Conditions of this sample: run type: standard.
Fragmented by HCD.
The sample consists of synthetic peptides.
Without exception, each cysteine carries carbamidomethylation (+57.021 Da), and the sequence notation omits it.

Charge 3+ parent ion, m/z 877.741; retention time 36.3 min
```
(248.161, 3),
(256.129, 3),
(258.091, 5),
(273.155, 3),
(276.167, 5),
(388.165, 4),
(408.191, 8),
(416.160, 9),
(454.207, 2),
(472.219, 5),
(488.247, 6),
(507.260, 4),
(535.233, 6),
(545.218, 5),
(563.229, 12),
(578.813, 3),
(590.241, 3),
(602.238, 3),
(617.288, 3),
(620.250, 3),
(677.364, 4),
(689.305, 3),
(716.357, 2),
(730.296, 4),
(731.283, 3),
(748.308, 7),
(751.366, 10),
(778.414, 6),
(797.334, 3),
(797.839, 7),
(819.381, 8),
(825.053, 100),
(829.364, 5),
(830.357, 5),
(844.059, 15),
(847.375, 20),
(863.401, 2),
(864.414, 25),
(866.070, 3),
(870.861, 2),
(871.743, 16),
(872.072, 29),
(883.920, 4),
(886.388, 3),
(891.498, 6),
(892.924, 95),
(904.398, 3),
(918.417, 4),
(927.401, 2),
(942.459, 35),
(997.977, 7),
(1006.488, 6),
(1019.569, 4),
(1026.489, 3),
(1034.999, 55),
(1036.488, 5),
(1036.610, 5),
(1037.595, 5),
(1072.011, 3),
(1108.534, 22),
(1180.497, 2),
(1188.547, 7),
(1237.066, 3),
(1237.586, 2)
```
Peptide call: TGPCFGQVGPEGCQHQLTGLVCTK
Certainty: 99%
Explained intensity: 89%
Bonds covered: 17 of 23
Neutral mass: 2630.201 Da
Residues the ladder does not order: P10-E11, G12-Q14, H15-Q16, G19-L20, T23-K24
Matched peaks:
- y22^3, 825.053
- y16^2, 892.924
- y19^2, 1034.999
- y17^2, 942.459
- prec-NH3^3, 872.072
- y15^2, 864.414
- y20^2, 1108.534
- b8, 847.375
- prec-H2O^3, 871.743
- y23^3, 844.059
- b5, 563.229
- y13^2, 751.366
- b4, 416.160
- y3, 408.191
- a8, 819.381
- y21^2, 1188.547
- b7, 748.308
- y18-NH3^2, 997.977
- y7, 778.414
- a5, 535.233
- y18^2, 1006.488
- y8, 891.498
- int PC, 258.091
- b8-H2O, 829.364
- b8-NH3, 830.357
- b5-H2O, 545.218
- a4, 388.165
- b7-H2O, 730.296
- y6, 677.364
- y4, 507.260
- y16-H2O^2, 883.920
- b6-H2O, 602.238
- b7-NH3, 731.283
- y19-NH3^2, 1026.489
- y2, 248.161
- y10^2, 578.813
- y22^2, 1237.066
- b9-H2O, 886.388
- b9, 904.398
- int PCFGQ, 590.241
- b6, 620.250
- b3, 256.129
- int PCFGQV, 689.305
- b17^2, 927.401
- b16^2, 870.861